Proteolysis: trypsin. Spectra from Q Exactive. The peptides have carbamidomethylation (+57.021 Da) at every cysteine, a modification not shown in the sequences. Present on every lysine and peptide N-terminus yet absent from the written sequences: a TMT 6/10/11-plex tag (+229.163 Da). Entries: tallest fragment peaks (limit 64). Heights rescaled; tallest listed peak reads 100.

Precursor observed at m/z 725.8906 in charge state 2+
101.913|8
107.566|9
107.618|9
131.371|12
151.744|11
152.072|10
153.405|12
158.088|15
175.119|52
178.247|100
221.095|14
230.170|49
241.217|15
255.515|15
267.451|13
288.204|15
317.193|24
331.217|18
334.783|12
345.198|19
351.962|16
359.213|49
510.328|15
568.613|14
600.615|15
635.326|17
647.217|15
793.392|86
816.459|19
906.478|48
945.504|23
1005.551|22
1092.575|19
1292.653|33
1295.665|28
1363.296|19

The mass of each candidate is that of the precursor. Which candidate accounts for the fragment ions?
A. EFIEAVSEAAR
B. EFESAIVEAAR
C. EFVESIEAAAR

EFESAIVEAAR, listed as B.

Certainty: very strong
Marked peaks:
793.392	b5+
175.119	y1+
359.213	b1+
230.170	intact tag
906.478	b6+
317.193	y3+
945.504	y9+
1005.551	b7+
1092.575	y10+
816.459	y8+
331.217	a1+
635.326	b3+